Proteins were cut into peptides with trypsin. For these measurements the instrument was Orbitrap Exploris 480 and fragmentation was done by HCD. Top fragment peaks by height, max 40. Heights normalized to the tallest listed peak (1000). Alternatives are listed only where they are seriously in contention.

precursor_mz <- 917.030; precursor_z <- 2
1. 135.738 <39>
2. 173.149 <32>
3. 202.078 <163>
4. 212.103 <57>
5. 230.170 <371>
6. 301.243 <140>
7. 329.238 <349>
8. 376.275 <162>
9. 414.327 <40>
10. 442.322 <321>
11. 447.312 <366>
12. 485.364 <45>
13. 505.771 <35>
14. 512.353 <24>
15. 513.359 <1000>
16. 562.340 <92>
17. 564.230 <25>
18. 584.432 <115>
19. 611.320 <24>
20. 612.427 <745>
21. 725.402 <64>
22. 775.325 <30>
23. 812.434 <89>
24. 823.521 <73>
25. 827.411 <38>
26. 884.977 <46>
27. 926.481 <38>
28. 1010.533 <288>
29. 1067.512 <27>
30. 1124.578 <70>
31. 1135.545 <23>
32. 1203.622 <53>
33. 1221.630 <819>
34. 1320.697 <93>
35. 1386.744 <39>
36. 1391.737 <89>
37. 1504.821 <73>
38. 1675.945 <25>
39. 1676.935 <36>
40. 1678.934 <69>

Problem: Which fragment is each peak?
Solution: 513.359 [b3]; 1221.630 [y9]; 612.427 [b4]; 230.170 [intact tag]; 447.312 [y2]; 329.238 [b1]; 442.322 [b2]; 1010.533 [y7]; 376.275 [y1]; 301.243 [a1]; 584.432 [a4]; 1320.697 [y10]; 562.340 [y3]; 812.434 [y5]; 1391.737 [y11]; 1504.821 [y12]; 823.521 [b6]; 1124.578 [y8]; 725.402 [y4]; 212.103 [int PN]; 1203.622 [y9-H2O]; 485.364 [a3]; 414.327 [a2]; 1386.744 [b11]; 505.771 [y7^2+]; 564.230 [int PTSYD]; 611.320 [y9^2+]

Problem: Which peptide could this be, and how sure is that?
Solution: [TMT6plex]-VIAVPNPTSYDAK[TMT6plex] (99%)